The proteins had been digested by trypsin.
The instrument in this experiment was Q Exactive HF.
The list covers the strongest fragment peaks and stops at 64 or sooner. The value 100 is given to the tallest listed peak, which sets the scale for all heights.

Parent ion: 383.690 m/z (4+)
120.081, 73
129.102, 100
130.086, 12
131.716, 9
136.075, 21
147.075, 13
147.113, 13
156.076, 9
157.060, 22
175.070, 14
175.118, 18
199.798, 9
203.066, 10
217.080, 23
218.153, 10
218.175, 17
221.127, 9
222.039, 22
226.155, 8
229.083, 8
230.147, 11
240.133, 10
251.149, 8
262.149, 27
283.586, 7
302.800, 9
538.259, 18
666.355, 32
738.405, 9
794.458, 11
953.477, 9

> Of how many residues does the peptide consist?
Residue count: 13.

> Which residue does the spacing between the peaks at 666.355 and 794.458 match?
For a gap of 128.103, the match is lysine (K), with residue mass 128.095.

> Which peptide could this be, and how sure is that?
1. SSDEAFTKKFESR | high, 99%

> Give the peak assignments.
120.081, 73 Imm-F
129.102, 100 unknown
130.086, 12 unknown
131.716, 9 unknown
136.075, 21 unknown
147.075, 13 a2
147.113, 13 unknown
156.076, 9 unknown
157.060, 22 b2-H2O
175.070, 14 b2
175.118, 18 y1
199.798, 9 unknown
203.066, 10 unknown
217.080, 23 unknown
218.153, 10 unknown
218.175, 17 unknown
221.127, 9 unknown
222.039, 22 unknown
226.155, 8 unknown
229.083, 8 unknown
230.147, 11 unknown
240.133, 10 unknown
251.149, 8 unknown
262.149, 27 y2
283.586, 7 unknown
302.800, 9 unknown
538.259, 18 y4
666.355, 32 y5
738.405, 9 unknown
794.458, 11 y6
953.477, 9 unknown

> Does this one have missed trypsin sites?
Cleavage was missed after K8 and K9, for a total of 2.

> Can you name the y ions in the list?
y1, y2, y4, y5 and y6.

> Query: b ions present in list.
b2.

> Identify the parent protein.
Endoplasmic reticulum chaperone BIP (ABL_06241, A0A117E173, Aspergillus niger), residues 532 to 544; the same sequence is also encoded elsewhere (other genes: 6).